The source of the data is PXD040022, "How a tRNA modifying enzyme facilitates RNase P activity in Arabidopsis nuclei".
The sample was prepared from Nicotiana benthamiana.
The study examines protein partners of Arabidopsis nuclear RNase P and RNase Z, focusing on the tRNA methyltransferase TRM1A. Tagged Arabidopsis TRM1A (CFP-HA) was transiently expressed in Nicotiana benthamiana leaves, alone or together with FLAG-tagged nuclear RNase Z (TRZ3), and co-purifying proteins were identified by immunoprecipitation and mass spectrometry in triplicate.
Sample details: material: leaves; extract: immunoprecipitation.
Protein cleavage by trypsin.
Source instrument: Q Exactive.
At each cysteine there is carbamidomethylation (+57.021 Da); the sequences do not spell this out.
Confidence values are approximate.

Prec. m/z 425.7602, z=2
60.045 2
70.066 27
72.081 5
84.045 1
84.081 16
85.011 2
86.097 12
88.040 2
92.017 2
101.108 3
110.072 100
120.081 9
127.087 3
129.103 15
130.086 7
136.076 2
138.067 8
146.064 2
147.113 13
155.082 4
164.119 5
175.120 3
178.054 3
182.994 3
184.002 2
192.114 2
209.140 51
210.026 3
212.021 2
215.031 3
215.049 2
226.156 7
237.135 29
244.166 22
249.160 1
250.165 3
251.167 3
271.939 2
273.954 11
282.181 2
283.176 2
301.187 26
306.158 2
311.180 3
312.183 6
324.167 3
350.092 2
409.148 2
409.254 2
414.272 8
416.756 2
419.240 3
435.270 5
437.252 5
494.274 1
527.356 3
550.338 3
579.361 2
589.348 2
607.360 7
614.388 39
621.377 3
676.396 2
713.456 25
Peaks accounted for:
- 147.113: y1 +K
- 244.166: y2 +P
- 301.187: y3 +G
- 414.272: y4 +L
- 527.356: y5 +L
- 614.388: y6 +S
- 713.456: y7 +V
- 237.135: b2 +HV
- 324.167: b3 +S
- 437.252: b4 +L
- 550.338: b5 +L
- 607.360: b6 +G
- 129.103: y1-H2O
- 130.086: y1-NH3
- 226.156: y2-H2O
- 283.176: y3-H2O
- 306.158: b3-H2O
- 419.240: b4-H2O
- 589.348: b6-H2O
- 209.140: a2
- 409.254: a4
- 579.361: a6
- 416.756: parent-H2O^2+
- 127.087: int GP-CO
- 155.082: int GP
- 60.045: imm. S
- 70.066: imm. P
- 72.081: imm. V
- 84.081: imm. K-NH3
- 86.097: imm. L/I
- 101.108: imm. K
- 110.072: imm. H
Likeliest peptide: HVSLLGPK
Probability correct: 0.99
Alternatives: nothing close
Mods: none; Molecular formula: C39H67N11O10; Matched intensity: 81%; Bonds covered: 7 of 7; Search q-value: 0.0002; Observed mass: 849.506 Da; Order not fixed by the main ion series: none